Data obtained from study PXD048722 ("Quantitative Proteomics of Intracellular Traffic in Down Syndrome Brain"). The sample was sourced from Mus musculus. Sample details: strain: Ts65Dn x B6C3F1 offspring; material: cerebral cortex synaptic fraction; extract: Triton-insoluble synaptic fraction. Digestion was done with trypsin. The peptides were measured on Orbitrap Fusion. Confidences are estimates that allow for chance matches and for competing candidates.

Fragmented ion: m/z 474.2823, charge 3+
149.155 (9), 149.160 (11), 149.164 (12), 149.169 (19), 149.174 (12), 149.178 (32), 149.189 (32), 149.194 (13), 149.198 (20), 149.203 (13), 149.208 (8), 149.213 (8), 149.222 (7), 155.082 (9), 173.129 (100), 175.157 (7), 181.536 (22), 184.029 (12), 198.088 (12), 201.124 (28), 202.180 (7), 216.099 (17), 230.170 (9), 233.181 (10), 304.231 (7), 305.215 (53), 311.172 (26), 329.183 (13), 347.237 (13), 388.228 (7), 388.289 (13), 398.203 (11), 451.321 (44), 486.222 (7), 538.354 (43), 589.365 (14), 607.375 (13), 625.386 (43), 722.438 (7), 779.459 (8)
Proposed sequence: SLQSLLGPSSK[+304.2071], high
PTMs: a TMTpro tag on K11
Matched intensity: 57%
From protein: Coronin-7 (Coro7, Q9D2V7)
Taxon: Mus musculus
Measured neutral mass: 1419.825 Da
Order not fixed by the main ion series: S1-L2, S4-L6
What each peak is:
ion	m/z
a2+	173.129
cleaved tag	305.215
y1+	451.321
y3+	625.386
y2+	538.354
b2+	201.124
b3-H2O+	311.172
int(QS)	216.099
b3+	329.183
y3-H2O+	607.375
int(QS-H2O)	198.088
b4-H2O+	398.203
int(GP)	155.082
y5+	779.459
y4+	722.438